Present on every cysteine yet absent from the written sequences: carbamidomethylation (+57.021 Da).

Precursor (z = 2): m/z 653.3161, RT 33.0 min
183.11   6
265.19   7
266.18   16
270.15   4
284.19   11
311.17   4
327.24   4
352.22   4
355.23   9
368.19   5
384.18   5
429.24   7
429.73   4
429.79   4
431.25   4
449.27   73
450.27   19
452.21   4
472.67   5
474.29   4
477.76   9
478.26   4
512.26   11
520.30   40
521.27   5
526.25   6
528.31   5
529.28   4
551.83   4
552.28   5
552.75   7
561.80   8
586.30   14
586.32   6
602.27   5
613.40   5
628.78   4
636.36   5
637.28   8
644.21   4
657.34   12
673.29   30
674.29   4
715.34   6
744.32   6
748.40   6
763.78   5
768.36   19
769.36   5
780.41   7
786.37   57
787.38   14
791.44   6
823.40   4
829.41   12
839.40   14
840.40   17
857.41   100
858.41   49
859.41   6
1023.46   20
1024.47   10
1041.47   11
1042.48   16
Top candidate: EAAGGESALAPSVF, probability 0.99
Modified residues: none | Intensity explained: 66% | Observed mass: 1304.618 Da | Peptide ends: one end was not made by the enzyme | Residues the ladder does not order: E1-E6, V13-F14
Fragment annotation:
183.11 b2-H2O
265.19 y2
311.17 b4-H2O
352.22 y3
368.19 b5-H2O
431.25 y4-H2O
449.27 y4
450.27 y4 M+1
520.30 y5
521.27 y5 M+1
602.27 b7
673.29 b8
674.29 b8 M+1
768.36 b9-H2O
769.36 b9-H2O M+1
786.37 b9
787.38 b9 M+1
791.44 y8
829.41 a10
839.40 b10-H2O
857.41 b10
858.41 b10 M+1
1023.46 b12-H2O
1024.47 b12-H2O M+1
1041.47 b12

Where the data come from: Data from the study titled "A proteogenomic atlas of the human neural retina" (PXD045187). The sample was taken from Homo sapiens. Conditions of this sample: material: neural retina; clinical group: healthy (no visual impairment). Digestion enzyme: chymotrypsin. Acquisition instrument: timsTOF Pro 2. Fragment m/z values are accurate only to about 0.5.